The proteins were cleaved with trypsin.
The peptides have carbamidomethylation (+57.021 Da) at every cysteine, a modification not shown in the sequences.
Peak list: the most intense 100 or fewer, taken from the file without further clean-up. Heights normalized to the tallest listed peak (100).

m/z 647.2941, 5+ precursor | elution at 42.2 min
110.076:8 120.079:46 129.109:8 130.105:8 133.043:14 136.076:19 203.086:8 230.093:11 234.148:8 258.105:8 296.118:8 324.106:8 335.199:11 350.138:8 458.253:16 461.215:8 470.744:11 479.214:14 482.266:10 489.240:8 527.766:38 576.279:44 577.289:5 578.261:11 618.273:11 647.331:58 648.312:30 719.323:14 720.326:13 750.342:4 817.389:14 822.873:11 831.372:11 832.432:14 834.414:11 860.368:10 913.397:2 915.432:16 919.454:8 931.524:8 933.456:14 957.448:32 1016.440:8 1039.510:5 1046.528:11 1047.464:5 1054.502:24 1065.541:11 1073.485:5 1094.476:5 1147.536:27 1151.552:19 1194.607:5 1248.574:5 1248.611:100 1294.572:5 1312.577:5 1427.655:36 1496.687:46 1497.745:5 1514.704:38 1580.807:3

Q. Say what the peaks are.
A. y11 at 1248.611, b13-H2O at 1496.687, Imm-F at 120.079, y10++ at 576.279, y9++ at 527.766, b13 at 1514.704, b12 at 1427.655, y8 at 957.448, b10-H2O at 1147.536, y9 at 1054.502, y10 at 1151.552, Imm-Y at 136.076, b8-H2O at 915.432, b8-H2O++ at 458.253, b8 at 933.456, y8++ at 479.214, b7 at 832.432, Imm-C(cam) at 133.043, b6 at 719.323, b14++ at 831.372, b9-H2O at 1046.528, y3 at 335.199, y7 at 860.368, y2 at 234.148, int YC at 324.106, int FDS at 350.138, y21-H2O++ at 1248.574

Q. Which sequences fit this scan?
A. TLTHEHLTMTFDSFYCPPPPCHEVTSK
Conf.: firm

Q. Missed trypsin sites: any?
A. None.

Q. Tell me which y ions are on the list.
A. y2, y3, y7, y8, y9, y10 and y11.